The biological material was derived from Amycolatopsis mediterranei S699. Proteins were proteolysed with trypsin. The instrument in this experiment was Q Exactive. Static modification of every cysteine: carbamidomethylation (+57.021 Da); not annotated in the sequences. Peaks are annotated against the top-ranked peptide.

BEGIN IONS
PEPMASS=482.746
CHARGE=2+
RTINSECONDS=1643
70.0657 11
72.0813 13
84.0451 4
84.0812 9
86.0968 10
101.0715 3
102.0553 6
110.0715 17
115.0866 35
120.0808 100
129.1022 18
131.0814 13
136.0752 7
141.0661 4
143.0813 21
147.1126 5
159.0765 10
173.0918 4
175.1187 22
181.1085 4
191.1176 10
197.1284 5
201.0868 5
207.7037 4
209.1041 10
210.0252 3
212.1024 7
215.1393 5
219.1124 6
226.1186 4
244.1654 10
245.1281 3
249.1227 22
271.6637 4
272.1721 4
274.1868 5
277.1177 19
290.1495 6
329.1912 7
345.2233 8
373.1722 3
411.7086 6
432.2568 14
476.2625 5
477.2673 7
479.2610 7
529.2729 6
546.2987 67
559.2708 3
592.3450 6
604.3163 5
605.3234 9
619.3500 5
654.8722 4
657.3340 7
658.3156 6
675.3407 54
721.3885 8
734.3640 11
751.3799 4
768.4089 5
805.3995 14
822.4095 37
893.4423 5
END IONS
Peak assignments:
175.12 → y1
274.19 → y2
345.22 → y3
432.26 → y4
546.30 → y5
675.34 → y6
822.41 → y7
411.71 → y7(2+)
893.44 → y8
143.08 → b2
290.15 → b3
529.27 → y5-17
657.33 → y6-18
658.32 → y6-17
115.09 → a2
131.08 → internal-SA-28
141.07 → internal-SA-18
159.08 → internal-SA
191.12 → internal-AF-28
219.11 → internal-AF
249.12 → internal-FE-28
277.12 → internal-FE
72.08 → imm V
84.05 → imm E-18
102.06 → imm E
120.08 → imm F
Candidate: AAFENSAVR
Certainty: high, 99%
Molecular formula: C41H65N13O14
Monoisotopic mass: 963.4774 Da
Explained intensity: 66%
From protein: NAD(+) diphosphatase (RAM_05850, A0A9R0NS62)
Residues: 294-302
Taxon: Amycolatopsis mediterranei
Precursor neutral mass: 963.477 Da
Order not fixed by the main ion series: none
Looks chimeric with: DKEIGGAFK, 2+, precursor 482.76. Ions: y1 147.11, b3 373.17, y5 479.26, y6 592.35, y7 721.39